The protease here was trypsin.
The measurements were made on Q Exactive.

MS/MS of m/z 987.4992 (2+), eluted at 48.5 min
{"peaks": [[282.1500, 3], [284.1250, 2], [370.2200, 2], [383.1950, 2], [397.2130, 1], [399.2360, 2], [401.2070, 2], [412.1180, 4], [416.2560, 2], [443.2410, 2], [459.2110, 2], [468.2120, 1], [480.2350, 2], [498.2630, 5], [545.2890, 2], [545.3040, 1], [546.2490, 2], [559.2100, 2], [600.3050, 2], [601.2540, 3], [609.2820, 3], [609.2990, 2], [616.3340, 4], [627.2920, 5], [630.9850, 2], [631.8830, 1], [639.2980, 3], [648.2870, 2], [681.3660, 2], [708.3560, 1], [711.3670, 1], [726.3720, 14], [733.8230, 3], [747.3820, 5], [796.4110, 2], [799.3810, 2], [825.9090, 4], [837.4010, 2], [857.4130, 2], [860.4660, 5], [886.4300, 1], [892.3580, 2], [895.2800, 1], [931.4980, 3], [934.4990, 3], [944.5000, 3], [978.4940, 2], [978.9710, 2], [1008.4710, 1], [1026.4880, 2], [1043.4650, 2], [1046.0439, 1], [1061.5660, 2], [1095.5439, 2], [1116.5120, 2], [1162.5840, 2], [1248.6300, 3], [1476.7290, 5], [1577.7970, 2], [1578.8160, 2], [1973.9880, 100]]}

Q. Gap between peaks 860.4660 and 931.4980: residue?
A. The step is 71.0320; alanine (A) has residue mass 71.0371 and matches it.

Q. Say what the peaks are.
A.
m/z 416.2560: y3 +IQR
m/z 545.3040: y4 +E
m/z 616.3340: y5 +A
m/z 747.3820: y6 +M
m/z 860.4660: y7 +L
m/z 931.4980: y8 +A
m/z 1248.6300: y11 +STE
m/z 1476.7290: y13 +EV
m/z 1577.7970: y14 +T
m/z 284.1250: b3 +PAD
m/z 397.2130: b4 +L
m/z 498.2630: b5 +T
m/z 627.2920: b6 +E
m/z 726.3720: b7 +V
m/z 399.2360: y3-NH3
m/z 609.2820: b6-H2O
m/z 708.3560: b7-H2O
m/z 978.4940: prec-H2O++
m/z 978.9710: prec-NH3++
m/z 1973.9880: prec
m/z 459.2110: int(DLTE)

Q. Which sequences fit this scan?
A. PADLTEVSTEALMAEIQR - secure

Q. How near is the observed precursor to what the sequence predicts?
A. +3.2 ppm, based on a calculated m/z of 987.4961.